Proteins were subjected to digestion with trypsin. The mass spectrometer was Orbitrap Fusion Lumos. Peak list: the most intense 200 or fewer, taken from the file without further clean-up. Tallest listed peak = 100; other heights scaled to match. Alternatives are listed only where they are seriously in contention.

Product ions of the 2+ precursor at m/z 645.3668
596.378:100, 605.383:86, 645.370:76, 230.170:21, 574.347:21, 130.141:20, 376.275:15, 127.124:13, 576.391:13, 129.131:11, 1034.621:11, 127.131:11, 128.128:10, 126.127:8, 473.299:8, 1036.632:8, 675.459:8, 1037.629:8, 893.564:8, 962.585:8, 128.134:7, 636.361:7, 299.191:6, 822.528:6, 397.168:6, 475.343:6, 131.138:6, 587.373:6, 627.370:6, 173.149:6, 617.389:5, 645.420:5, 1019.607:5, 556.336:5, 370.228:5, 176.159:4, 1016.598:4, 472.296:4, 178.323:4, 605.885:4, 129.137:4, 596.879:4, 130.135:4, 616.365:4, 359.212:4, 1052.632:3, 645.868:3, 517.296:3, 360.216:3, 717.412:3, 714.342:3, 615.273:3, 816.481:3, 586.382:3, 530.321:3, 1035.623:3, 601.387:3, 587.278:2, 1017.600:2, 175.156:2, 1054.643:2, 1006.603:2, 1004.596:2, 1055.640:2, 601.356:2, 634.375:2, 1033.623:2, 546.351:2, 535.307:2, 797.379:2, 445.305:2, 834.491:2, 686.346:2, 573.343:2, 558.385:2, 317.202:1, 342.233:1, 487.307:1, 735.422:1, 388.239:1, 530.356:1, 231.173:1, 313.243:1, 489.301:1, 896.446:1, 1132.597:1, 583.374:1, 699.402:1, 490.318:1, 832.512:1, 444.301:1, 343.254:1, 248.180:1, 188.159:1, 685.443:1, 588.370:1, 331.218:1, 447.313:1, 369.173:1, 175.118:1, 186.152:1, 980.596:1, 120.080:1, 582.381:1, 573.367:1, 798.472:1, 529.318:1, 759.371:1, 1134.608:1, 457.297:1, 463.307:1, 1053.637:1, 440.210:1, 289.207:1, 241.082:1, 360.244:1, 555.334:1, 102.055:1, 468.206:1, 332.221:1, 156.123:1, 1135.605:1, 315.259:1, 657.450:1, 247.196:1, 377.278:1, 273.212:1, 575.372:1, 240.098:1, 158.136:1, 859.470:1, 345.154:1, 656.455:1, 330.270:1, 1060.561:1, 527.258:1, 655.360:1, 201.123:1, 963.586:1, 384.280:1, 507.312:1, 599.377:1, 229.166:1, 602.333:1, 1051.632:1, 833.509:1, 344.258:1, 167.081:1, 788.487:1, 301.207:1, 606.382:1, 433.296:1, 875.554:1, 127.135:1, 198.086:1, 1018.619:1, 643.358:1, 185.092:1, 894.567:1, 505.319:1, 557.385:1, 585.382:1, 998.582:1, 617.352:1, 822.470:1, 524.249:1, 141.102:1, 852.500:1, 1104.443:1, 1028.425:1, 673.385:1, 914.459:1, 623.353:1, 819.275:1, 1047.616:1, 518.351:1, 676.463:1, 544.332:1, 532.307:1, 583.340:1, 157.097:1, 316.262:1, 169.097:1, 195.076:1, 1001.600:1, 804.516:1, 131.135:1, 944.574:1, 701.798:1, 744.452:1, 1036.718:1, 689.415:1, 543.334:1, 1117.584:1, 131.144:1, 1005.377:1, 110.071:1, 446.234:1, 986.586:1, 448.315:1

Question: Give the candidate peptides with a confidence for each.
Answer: [TMT6plex]-S[Phospho]AFVTVK[TMT6plex]
Confidence in the match: 0.99

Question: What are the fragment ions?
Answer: y_1 = 376.275 | y_2 = 475.343 | y_3 = 576.391 | y_4 = 675.459 | y_5 = 822.528 | y_6 = 893.564 | b_1 = 397.168 | b_2 = 468.206 | b_3 = 615.273 | b_4 = 714.342 | b_6 = 914.459 | y_3-H2O = 558.385 | y_4-H2O = 657.450 | y_5-H2O = 804.516 | y_6-H2O = 875.554 | b_2-H3PO4 = 370.228 | b_3-H3PO4 = 517.296 | b_4-H3PO4 = 616.365 | b_5-H3PO4 = 717.412 | b_5-H2O = 797.379 | b_6-H3PO4 = 816.481 | b_6-H2O = 896.446 | a_1 = 369.173 | a_2 = 440.210 | a_3 = 587.278 | a_4 = 686.346 | precursor-H3PO4++ = 596.378 | precursor-H2O++ = 636.361 | precursor++ = 645.370 | internal VT = 201.123 | immonium F = 120.080 | whole tag = 230.170 | reporter = 126.127 | reporter = 127.124 | reporter = 127.131 | reporter = 127.135 | reporter = 128.128 | reporter = 128.134 | reporter = 129.131 | reporter = 129.137 | reporter = 130.135 | reporter = 130.141 | reporter = 131.135 | reporter = 131.138 | reporter = 131.144 | whole tag M+1 = 231.173 | y_1 M+1 = 377.278 | precursor-H3PO4++ M+1 = 596.879 | precursor++ M+1 = 645.868 | y_4 M+1 = 676.463 | y_6 M+1 = 894.567

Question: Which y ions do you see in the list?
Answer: y1, y2, y3, y4, y5 and y6.